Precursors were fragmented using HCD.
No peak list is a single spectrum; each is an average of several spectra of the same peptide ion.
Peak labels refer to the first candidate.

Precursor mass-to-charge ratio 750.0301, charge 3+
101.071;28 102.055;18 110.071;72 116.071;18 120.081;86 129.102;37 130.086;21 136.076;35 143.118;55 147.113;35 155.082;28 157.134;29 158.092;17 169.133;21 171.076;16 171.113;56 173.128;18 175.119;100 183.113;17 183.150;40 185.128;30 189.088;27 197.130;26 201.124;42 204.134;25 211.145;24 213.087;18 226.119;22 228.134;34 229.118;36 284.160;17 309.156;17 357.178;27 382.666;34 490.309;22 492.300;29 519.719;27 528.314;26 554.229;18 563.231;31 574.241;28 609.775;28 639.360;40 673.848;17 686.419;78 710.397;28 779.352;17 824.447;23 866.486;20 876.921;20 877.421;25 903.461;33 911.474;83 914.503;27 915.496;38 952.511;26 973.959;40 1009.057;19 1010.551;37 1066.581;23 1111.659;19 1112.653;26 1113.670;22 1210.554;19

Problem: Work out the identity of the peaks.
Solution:
175.119	y1
120.081	imm. F
911.474	y8
110.071	imm. H
973.959	y17(2+)
639.360	y5
1010.551	y9
136.076	imm. Y
563.231	b10(2+)
492.300	y4
710.397	y6
101.071	imm. Q
189.088	b2
519.719	b9(2+)
877.421	y15(2+)+i
824.447	y7
876.921	y15(2+)
554.229	b10-H2O(2+)
284.160	b3-H2O
158.092	y1-NH3
171.076	b2-H2O

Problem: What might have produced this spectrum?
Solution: STLGHQYDNSLVSNAFGFLR plus a sodium ion in place of a proton (+21.982 Da), site not determined
Certainty: 99%
Close rivals: none found

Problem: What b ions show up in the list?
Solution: b2, b9 and b10.